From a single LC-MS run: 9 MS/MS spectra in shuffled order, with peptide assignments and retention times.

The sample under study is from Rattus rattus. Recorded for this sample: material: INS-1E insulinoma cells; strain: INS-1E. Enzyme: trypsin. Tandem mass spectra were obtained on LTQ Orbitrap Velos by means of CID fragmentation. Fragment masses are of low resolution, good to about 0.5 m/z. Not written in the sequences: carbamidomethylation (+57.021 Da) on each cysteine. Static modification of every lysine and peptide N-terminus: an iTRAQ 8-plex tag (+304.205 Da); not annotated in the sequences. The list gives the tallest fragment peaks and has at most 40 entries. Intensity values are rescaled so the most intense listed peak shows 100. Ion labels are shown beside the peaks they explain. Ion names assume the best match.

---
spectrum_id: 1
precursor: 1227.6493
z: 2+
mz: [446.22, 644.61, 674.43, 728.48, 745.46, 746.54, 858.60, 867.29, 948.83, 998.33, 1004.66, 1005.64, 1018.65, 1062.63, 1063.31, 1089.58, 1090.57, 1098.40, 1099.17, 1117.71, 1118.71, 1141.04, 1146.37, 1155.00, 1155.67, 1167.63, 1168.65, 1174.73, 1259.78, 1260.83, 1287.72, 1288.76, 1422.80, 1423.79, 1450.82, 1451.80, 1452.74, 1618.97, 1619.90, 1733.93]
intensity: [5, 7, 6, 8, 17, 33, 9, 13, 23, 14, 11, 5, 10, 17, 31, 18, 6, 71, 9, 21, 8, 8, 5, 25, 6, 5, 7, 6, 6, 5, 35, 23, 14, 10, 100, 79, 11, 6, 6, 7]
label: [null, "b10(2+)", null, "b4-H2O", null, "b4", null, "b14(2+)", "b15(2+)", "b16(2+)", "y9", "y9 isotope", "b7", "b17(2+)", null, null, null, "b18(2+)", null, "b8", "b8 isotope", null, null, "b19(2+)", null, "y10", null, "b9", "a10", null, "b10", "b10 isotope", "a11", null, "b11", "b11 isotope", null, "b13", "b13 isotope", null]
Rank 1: GRLDSGQVGLYPANYVEAIQ (99%)
tR = 71.7 min

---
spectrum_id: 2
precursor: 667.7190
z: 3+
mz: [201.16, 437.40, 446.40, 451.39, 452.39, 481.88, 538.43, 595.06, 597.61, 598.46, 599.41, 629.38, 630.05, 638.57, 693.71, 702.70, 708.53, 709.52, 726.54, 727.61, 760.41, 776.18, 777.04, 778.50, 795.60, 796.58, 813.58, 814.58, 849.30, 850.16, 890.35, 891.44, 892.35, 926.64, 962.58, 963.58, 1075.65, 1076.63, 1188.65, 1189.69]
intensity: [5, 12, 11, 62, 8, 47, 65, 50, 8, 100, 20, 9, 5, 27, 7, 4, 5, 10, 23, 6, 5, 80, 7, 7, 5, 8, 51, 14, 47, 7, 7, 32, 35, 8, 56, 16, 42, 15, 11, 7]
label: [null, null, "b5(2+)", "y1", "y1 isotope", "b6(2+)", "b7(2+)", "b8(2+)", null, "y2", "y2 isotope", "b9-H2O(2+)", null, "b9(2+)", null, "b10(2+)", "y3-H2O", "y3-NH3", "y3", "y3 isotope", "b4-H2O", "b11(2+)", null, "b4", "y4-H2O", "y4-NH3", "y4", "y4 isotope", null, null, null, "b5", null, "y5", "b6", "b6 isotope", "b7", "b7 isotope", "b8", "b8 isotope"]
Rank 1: EDQTLALLSQFK (99%)
tR = 77.9 min

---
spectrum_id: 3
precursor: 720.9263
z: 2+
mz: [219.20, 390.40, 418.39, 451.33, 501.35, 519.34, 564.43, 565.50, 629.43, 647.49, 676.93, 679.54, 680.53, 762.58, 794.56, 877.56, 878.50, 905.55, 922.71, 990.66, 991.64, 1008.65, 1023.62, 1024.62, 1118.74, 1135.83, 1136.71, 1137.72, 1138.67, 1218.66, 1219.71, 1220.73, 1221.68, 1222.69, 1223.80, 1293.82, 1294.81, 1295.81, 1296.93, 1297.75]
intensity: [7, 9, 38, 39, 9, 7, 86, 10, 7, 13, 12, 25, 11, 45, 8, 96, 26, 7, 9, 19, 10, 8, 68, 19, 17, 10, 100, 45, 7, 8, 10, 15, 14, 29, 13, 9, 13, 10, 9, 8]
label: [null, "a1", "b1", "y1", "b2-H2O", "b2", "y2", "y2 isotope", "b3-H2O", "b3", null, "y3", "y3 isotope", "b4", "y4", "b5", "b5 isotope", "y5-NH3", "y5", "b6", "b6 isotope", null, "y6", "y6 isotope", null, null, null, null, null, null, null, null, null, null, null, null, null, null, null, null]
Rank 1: LTQDDIK (99%)
tR = 42.1 min

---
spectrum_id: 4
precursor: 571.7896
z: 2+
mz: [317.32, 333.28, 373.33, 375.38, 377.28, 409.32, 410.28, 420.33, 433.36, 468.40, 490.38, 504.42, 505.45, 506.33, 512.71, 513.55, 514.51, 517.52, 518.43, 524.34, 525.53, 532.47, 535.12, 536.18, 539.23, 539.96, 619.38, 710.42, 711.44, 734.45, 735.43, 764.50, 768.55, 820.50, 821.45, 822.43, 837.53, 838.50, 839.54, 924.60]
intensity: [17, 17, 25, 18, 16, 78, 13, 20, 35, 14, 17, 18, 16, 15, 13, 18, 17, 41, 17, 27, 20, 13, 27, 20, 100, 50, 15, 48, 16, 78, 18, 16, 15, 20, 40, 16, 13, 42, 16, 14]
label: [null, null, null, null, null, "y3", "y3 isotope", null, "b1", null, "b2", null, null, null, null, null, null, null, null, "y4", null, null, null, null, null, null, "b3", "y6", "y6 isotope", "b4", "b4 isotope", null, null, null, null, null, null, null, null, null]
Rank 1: QGEDFSR (85%)
tR = 12.4 min

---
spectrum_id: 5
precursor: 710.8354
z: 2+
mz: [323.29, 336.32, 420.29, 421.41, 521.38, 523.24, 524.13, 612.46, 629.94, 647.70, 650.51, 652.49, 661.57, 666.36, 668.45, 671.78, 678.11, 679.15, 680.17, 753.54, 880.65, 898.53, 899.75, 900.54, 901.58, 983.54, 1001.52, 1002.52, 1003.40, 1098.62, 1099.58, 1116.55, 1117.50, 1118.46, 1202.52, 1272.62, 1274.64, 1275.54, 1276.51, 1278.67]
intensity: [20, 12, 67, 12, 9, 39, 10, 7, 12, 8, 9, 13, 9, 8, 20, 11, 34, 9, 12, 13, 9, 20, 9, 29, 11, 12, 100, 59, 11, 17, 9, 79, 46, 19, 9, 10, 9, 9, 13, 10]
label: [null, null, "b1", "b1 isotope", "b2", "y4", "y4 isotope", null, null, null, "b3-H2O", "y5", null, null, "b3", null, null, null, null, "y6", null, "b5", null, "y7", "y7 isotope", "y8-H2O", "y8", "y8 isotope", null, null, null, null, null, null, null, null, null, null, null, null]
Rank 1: DTFTESCTR (99%)
tR = 17.4 min

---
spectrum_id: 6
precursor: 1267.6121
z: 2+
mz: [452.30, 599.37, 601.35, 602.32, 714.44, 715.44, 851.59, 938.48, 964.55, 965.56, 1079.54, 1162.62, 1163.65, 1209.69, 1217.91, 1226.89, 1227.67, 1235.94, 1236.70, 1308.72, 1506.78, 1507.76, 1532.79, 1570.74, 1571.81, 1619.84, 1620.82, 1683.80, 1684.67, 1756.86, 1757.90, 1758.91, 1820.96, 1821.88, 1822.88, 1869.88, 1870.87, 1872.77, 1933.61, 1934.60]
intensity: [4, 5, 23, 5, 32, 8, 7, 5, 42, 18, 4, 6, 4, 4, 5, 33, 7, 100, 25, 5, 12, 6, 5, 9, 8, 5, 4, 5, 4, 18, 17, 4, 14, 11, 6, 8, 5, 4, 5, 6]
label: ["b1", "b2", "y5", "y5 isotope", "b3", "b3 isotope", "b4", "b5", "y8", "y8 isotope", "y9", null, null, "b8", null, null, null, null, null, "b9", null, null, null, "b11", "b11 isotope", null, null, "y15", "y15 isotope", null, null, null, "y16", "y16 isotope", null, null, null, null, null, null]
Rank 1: FFDHSGTLVM(+15.99)DAYEPEISR (99%)
tR = 70.0 min

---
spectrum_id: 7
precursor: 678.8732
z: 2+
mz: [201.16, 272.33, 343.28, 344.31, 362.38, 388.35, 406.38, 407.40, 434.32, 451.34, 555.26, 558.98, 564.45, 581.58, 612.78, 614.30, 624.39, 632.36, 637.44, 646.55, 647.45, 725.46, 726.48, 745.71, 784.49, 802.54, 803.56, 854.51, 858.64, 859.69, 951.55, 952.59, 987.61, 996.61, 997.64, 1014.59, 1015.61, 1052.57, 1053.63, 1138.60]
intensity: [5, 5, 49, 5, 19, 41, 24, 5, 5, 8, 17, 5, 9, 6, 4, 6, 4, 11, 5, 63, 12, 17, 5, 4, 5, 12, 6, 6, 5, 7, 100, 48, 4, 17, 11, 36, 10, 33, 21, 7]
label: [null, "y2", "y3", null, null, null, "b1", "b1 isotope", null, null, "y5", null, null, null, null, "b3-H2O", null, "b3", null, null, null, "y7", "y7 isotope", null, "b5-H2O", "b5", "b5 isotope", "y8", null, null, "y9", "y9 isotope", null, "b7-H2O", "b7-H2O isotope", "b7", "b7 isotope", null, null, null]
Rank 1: TPEGLPDAPR (99%)
tR = 41.1 min

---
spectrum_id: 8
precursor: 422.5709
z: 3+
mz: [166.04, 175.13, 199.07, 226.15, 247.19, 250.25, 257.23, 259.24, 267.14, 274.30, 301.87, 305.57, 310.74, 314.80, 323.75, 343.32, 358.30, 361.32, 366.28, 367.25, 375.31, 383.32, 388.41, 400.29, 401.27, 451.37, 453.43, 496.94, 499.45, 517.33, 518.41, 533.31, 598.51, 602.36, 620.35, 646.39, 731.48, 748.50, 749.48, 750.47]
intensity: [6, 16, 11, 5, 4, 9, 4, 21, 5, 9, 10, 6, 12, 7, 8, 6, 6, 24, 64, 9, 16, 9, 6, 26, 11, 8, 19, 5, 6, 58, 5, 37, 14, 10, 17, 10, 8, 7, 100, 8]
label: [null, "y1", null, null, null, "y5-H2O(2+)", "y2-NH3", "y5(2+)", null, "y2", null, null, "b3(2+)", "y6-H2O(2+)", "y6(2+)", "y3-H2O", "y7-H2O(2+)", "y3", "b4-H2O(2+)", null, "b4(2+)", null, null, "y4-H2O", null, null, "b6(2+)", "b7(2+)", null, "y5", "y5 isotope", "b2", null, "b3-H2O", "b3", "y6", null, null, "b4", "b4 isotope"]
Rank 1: DLSEVGSVR (99%)
tR = 44.1 min

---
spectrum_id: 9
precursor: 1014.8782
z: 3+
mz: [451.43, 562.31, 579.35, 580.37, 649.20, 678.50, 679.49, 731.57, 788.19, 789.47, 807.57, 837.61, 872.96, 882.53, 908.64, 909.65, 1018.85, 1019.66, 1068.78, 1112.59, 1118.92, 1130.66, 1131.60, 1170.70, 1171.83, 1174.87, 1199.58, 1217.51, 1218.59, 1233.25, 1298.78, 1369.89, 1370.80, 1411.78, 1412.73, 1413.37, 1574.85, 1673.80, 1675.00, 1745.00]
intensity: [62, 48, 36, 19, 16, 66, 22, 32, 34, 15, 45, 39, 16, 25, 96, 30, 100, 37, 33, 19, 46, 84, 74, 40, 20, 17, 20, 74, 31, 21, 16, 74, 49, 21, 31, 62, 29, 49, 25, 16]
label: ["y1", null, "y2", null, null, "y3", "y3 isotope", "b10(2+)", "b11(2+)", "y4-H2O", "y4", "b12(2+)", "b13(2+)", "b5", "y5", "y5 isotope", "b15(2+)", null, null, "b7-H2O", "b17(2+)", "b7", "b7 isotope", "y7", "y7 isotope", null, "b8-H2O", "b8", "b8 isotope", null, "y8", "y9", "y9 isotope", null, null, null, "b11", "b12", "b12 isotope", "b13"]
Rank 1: AEEFTTFSPFLVAQYVTEVQK (99%)
tR = 91.2 min